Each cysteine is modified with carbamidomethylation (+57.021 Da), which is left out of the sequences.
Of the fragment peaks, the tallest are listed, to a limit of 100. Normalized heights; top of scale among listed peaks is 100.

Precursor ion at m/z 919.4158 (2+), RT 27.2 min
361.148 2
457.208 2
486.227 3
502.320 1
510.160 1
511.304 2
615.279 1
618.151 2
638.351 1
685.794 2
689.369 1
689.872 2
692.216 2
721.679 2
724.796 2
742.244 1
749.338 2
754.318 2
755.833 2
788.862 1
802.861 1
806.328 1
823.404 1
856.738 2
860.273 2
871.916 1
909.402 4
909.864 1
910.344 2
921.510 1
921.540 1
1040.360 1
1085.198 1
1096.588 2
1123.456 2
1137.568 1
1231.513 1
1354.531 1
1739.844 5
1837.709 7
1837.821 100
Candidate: KNQDEES(ph)QEAPELLK
Match confidence: low, 60%
Neutral mass: 1836.817 Da
Peaks accounted for: 502.320 y(4), 486.227 b(4), 615.279 b(5), 1837.821 prec

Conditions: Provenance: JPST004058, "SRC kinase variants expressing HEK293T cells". Taxon: Homo sapiens. Recorded for this sample: strain: HEK293T; material: cell lysate; extract: TiO2 phosphopeptide enrichment. The proteins were cleaved with trypsin.